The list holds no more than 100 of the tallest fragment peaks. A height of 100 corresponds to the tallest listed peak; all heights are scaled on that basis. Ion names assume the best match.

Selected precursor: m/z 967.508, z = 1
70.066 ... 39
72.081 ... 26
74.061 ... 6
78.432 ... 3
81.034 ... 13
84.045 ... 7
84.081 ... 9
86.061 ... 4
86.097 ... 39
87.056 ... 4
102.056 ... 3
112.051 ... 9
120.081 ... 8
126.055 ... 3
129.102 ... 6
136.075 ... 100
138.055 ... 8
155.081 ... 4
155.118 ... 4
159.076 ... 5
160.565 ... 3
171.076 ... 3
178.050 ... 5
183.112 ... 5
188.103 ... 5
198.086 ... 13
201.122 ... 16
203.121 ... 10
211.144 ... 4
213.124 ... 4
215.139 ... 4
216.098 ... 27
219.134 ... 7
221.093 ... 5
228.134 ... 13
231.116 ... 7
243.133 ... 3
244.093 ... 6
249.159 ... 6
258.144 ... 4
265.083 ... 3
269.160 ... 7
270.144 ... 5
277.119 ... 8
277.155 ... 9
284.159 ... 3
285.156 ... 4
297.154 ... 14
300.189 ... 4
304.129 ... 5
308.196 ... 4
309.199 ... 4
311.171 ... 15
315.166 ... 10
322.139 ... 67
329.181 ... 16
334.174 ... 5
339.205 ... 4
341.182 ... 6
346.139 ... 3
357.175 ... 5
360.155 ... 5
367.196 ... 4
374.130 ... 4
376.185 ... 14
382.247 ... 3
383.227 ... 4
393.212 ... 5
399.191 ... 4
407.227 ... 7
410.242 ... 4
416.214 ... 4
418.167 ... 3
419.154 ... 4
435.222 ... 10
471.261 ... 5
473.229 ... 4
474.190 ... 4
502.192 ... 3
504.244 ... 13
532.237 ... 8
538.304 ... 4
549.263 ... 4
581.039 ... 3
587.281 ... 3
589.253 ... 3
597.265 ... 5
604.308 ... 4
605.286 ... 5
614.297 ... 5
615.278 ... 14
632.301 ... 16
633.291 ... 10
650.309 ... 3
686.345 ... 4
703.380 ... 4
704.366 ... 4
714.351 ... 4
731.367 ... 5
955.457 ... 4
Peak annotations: 219.134: y2; 159.076: b2; 322.139: b3; 435.222: b4; 549.263: b5; 650.309: b6; 201.122: y2-H2O; 300.189: y3-H2O; 532.237: b5-NH3; 632.301: b6-H2O; 633.291: b6-NH3; 731.367: b7-H2O; 74.061: a1; 407.227: a4; 297.154: internal-NTV-H2O; 311.171: internal-LNT-H2O; 315.166: internal-NTV; 329.181: internal-LNT; 334.174: internal-GYL; 416.214: internal-NTVT; 72.081: V immonium; 86.097: L/I immonium; 87.056: N immonium; 136.075: Y immonium
Peptide: TGYLNTVTV, very strong, 99%
Modified residues: none
Monoisotopic mass: 966.5022 Da
Matched intensity: 46%
Bonds covered: 6 of 8
Residues whose order the peaks leave open: T1-G2, T8-V9

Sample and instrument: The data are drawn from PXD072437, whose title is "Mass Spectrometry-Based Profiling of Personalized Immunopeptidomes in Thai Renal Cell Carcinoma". This sample is of Homo sapiens origin. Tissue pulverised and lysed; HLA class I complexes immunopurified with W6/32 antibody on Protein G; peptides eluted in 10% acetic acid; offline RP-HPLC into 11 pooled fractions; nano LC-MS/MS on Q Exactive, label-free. Sample details: material: kidney tumour tissue; clinical group: renal cell carcinoma; extract: HLA class I immunopeptides (W6/32 immunoprecipitation); fraction: 3. The analysis was done without digesting the sample with a protease. The peptides were measured on Q Exactive HF.